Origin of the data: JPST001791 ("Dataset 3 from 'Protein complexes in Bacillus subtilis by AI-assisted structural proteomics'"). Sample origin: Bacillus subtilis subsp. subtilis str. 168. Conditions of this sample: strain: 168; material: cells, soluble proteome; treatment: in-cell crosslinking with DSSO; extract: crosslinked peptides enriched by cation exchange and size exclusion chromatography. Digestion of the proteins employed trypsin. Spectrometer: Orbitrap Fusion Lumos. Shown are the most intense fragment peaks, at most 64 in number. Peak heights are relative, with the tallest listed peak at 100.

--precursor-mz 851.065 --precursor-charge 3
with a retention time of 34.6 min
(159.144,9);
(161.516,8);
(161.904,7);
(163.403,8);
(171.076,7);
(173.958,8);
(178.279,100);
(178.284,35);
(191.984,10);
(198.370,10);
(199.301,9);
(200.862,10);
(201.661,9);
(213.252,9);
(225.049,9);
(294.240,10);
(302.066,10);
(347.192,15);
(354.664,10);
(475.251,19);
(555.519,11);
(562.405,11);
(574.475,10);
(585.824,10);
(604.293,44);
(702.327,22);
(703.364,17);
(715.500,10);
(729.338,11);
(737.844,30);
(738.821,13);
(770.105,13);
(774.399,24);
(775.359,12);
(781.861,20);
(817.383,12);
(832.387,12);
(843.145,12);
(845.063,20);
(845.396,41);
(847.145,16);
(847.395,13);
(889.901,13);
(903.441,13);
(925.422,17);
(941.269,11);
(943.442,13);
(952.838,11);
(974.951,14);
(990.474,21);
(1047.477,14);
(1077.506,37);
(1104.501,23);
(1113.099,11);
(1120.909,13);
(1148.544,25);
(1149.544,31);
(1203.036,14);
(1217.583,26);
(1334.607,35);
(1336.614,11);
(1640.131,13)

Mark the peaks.
347.192	y(3)
475.251	y(4)
604.293	y(5)
702.327	b(13)++
703.364	y(6)
729.338	b(14)-NH3++
737.844	b(14)++
774.399	y(7)
832.387	b(7)
845.063	p-H2O+++
845.396	p-NH3+++
903.441	y(8)
990.474	y(9)
1047.477	b(9)
1077.506	y(10)
1104.501	b(10)
1148.544	y(11)
1149.544	y(11) iso1
1203.036	b(23)++
1217.583	b(11)
1334.607	y(13)

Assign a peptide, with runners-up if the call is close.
{"KNEM[Oxidation]LAEQSGLGEASSEAVEQAEK": "firm"}

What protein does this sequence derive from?
Nuclease SbcCD subunit C (sbcC, O06714), residues 197 to 220.

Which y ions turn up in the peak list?
y3, y4, y5, y6, y7, y8, y9, y10, y11 and y13.

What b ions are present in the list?
b7, b9, b10, b11, b13, b14 and b23.

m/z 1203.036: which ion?
m/z 1203.036 is identified as b(23)++, representing the first 23 residues (KNEMLAEQSGLGEASSEAVEQAE), charge 2+.